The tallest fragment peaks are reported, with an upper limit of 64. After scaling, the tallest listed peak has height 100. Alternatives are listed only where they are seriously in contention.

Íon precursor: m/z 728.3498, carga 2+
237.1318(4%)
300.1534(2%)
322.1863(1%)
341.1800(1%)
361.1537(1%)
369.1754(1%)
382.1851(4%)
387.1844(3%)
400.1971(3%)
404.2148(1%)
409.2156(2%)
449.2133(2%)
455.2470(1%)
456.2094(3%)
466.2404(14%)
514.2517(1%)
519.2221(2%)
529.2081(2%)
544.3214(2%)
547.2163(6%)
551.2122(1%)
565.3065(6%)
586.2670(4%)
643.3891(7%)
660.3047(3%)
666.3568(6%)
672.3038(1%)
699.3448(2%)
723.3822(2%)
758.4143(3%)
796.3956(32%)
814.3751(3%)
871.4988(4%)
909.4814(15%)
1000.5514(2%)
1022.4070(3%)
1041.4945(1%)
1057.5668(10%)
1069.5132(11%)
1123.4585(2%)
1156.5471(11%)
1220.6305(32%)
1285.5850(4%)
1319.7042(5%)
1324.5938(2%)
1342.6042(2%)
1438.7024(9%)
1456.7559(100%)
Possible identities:
* SC(cam)DALLFM(ox)LNQK: 60%
* something unlisted: 40%
Precursor neutral mass: 1454.685 Da
Fragment matches: 455.2470 -> y7++, 519.2221 -> a5, 529.2081 -> b5-H2O, 547.2163 -> b5, 660.3047 -> b6, 796.3956 -> y6, 909.4814 -> y7

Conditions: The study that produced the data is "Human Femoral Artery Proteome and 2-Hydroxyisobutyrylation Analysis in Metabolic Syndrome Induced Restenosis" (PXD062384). Derived from Homo sapiens. Peptides were generated by digestion with trypsin. Mass spectrometer: timsTOF Pro. Processing: isotope clusters collapsed and converted to charge 1; other peaks left as measured.